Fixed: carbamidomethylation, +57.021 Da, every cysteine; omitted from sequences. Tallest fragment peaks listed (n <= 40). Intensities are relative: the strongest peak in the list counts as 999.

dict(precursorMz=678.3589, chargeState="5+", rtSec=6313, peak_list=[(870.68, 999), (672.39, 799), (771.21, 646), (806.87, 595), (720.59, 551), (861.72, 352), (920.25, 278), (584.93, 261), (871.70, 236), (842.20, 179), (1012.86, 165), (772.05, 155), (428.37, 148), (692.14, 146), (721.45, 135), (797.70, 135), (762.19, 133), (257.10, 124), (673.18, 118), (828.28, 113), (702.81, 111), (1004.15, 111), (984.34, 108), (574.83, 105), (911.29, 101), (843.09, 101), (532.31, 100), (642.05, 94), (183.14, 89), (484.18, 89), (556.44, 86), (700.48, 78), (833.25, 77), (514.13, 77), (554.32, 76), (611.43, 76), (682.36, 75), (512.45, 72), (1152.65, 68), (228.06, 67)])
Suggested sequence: GAQEGADAAGPIGGIVGGAVGAATGTIGGILGVEDRPR [0.90]
Mods: none | Formula: C143H239N45O50 | Precursor error: +1.1 ppm | Cleavages seen: 16 of 37 | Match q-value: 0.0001 | From protein: DUF1236 domain-containing protein (BK022_06895, A0A1S1P7H2) | Order not shown by the fragments: G1-Q3, E4-A6, D7-A8, A9-G14, I15-V16, G18-A19, A23-T24, T26-I27, G29-V33, E34-D35, R36-R38
Annotated peaks: b3 257.10, y3 428.37, b6 514.13, y10++ 556.44, y11++ 584.93, y5 672.39, b8-H2O 682.36, y13++ 692.14, b8 700.48, y14++ 720.59, y6 or b9 771.21, y16++ 806.87, y7 or b10 828.28, y17++ 842.20, y18++ 870.68, y19++ 920.25, y21++ 984.34, y22++ 1012.86, b14 1152.65

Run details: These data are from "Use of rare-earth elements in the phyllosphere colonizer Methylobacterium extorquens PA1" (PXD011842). Derived from Methylorubrum extorquens PA1. Sample conditions: strain: PA1; material: bacterial cells; setting: in planta (Arabidopsis thaliana phyllosphere). Cleaved with trypsin. The fragmentation method was HCD, and the measurements were made on Orbitrap Fusion. Fragment tolerance: 0.5 m/z.